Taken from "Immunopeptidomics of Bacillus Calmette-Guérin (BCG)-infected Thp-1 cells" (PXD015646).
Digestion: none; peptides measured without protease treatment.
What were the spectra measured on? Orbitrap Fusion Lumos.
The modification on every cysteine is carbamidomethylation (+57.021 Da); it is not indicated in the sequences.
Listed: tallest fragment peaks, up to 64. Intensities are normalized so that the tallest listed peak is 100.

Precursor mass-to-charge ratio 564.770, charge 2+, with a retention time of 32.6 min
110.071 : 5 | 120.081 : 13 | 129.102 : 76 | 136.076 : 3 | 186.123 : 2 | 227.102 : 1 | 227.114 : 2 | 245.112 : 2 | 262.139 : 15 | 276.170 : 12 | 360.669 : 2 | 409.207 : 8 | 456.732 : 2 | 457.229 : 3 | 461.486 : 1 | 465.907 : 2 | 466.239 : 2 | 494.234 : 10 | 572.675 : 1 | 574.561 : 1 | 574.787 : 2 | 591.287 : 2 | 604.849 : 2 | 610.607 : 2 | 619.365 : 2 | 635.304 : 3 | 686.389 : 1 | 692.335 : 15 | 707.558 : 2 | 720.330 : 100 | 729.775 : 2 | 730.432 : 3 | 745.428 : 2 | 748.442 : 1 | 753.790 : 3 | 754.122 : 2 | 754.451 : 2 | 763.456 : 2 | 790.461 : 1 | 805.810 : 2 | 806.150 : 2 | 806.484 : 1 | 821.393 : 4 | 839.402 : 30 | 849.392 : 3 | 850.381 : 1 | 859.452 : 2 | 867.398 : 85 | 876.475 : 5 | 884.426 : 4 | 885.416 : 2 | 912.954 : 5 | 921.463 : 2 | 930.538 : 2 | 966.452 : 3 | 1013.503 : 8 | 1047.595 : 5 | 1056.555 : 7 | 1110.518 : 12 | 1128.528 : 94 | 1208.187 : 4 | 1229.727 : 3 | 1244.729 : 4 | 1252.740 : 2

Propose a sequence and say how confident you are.
SRYSPEFKD, 99%

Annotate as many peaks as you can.
ion	m/z
b6	720.33
precursor	1128.53
b7	867.40
a7	839.40
a6	692.34
y2	262.14
imm(F)	120.08
internal FK	276.17
b4	494.23
y3	409.21
b7-H2O	849.39
imm(Y)	136.08
y5	635.30
b5	591.29
b2-NH3	227.11
y2-NH3	245.11
b6²⁺	360.67
a4	466.24
internal PE	227.10